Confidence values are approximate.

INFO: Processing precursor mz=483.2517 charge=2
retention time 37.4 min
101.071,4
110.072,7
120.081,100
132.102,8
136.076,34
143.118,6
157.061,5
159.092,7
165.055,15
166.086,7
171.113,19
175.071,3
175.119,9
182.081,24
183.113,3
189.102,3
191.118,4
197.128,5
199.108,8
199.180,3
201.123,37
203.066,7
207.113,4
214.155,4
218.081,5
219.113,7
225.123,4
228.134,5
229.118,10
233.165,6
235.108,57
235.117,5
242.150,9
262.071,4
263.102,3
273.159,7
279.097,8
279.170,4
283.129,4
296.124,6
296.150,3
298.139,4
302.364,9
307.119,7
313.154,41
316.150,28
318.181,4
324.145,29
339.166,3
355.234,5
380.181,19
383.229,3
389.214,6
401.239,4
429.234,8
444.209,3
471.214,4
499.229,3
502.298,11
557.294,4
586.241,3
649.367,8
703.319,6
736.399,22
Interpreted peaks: 101.071 Q immonium, 136.076 Y immonium, 175.071 a2+, 182.081 y1+, 203.066 b2+, 279.097 y2-NH3+, 296.124 y2+, 298.139 b3-H2O+, 316.150 b3+, 401.239 a4+, 429.234 b4+, 557.294 b5+
Candidates: {"SDLIQINY": "confident, 99%"}
Modifications: none
Precursor error: +2.4 ppm
Intensity explained: 19%
Bond coverage: 6 of 7
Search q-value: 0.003
Neutral mass: 964.489 Da
Cleavage: one end was not made by the enzyme

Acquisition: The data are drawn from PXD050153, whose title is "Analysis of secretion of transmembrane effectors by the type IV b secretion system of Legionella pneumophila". Biological source: Legionella pneumophila. enzyme=trypsin. MS instrument: Q Exactive | fragmentation: HCD.